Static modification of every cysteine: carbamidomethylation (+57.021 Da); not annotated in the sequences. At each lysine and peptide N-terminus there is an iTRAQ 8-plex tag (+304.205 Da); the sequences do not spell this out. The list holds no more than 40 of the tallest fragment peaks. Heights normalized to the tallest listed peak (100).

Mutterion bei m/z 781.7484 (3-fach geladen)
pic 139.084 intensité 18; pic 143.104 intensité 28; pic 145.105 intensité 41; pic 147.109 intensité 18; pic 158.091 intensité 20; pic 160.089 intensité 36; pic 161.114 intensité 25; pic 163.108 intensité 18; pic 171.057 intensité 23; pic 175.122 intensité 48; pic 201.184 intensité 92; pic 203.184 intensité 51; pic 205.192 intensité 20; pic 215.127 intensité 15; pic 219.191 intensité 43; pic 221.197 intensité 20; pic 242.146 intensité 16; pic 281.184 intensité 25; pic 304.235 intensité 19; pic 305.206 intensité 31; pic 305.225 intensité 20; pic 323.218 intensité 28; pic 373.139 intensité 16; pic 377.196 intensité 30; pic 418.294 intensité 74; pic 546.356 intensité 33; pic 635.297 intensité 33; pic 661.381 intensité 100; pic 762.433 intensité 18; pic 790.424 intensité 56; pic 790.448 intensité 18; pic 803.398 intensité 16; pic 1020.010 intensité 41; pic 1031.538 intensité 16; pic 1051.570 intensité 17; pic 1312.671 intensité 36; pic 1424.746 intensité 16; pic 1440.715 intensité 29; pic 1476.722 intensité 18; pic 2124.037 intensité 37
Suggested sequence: LQDEIQNMKEEMAR - 99%
Calculated mass: 2342.2184 Da
Precursor mass error: +2.1 ppm
Cleavages seen: 8 of 13
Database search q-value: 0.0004
Taxon: Mus musculus
Precursor neutral mass: 2342.223 Da
Peak identities:
pic 139.084 intensité 18 ?; pic 143.104 intensité 28 ?; pic 145.105 intensité 41 ?; pic 147.109 intensité 18 ?; pic 158.091 intensité 20 y1-17; pic 160.089 intensité 36 ?; pic 161.114 intensité 25 ?; pic 163.108 intensité 18 ?; pic 171.057 intensité 23 ?; pic 175.122 intensité 48 y1; pic 201.184 intensité 92 ?; pic 203.184 intensité 51 ?; pic 205.192 intensité 20 ?; pic 215.127 intensité 15 ?; pic 219.191 intensité 43 ?; pic 221.197 intensité 20 ?; pic 242.146 intensité 16 ?; pic 281.184 intensité 25 ?; pic 304.235 intensité 19 ?; pic 305.206 intensité 31 ?; pic 305.225 intensité 20 ?; pic 323.218 intensité 28 ?; pic 373.139 intensité 16 ?; pic 377.196 intensité 30 y3; pic 418.294 intensité 74 b1; pic 546.356 intensité 33 b2; pic 635.297 intensité 33 ?; pic 661.381 intensité 100 b3; pic 762.433 intensité 18 a4; pic 790.424 intensité 56 b4; pic 790.448 intensité 18 ?; pic 803.398 intensité 16 ?; pic 1020.010 intensité 41 ?; pic 1031.538 intensité 16 ?; pic 1051.570 intensité 17 ?; pic 1312.671 intensité 36 y8; pic 1424.746 intensité 16 ?; pic 1440.715 intensité 29 y9; pic 1476.722 intensité 18 ?; pic 2124.037 intensité 37 ?

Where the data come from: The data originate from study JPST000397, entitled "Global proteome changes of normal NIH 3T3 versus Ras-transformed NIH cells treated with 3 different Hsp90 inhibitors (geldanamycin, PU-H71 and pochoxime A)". The sample was taken from Mus musculus. The sample: material: cultured fibroblast cells; time: 24 h treatment; medium: DMEM with 10% fetal bovine serum; mixed in run: normal NIH-3T3 and Ras-transformed NIH-3T3 cells treated with vehicle (DMSO), geldanamycin, PU-H71 or pochoxime A. For digestion, trypsin was used. Data were collected on TripleTOF 5600.